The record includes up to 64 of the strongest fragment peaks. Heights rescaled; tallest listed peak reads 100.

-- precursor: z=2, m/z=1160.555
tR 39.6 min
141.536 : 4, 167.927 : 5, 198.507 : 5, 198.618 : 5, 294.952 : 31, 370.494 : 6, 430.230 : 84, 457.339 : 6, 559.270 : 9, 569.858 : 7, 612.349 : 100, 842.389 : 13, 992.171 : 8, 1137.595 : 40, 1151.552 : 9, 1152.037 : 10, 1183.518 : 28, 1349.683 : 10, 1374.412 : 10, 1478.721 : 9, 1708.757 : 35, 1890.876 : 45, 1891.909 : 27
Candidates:
1. RGIGLDGPELEPDEGPEEPGEK: 0.90
Mods: none
Matched intensity: 77%
Bonds covered: 6 of 21
Protein: Myocyte-specific enhancer factor 2B (MEF2B, Q02080)
Position in protein: 91-112
Protein's organism: Homo sapiens
Order not shown by the fragments: R1-D6, G7-E11, P12-D13, G15-E17, P19-K22
Peaks accounted for:
141.536 : 4 (none), 167.927 : 5 (none), 198.507 : 5 (none), 198.618 : 5 (none), 294.952 : 31 (none), 370.494 : 6 (none), 430.230 : 84 (y4+), 457.339 : 6 (none), 559.270 : 9 (y5+), 569.858 : 7 (none), 612.349 : 100 (b6+), 842.389 : 13 (y8+), 992.171 : 8 (none), 1137.595 : 40 (b11+), 1151.552 : 9 (parent-H2O++), 1152.037 : 10 (parent-NH3++), 1183.518 : 28 (y11+), 1349.683 : 10 (b13+), 1374.412 : 10 (none), 1478.721 : 9 (b14+), 1708.757 : 35 (y16+), 1890.876 : 45 (b18+), 1891.909 : 27 (none)

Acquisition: Species sampled: Homo sapiens. The protease here was trypsin. Acquired with HCD fragmentation.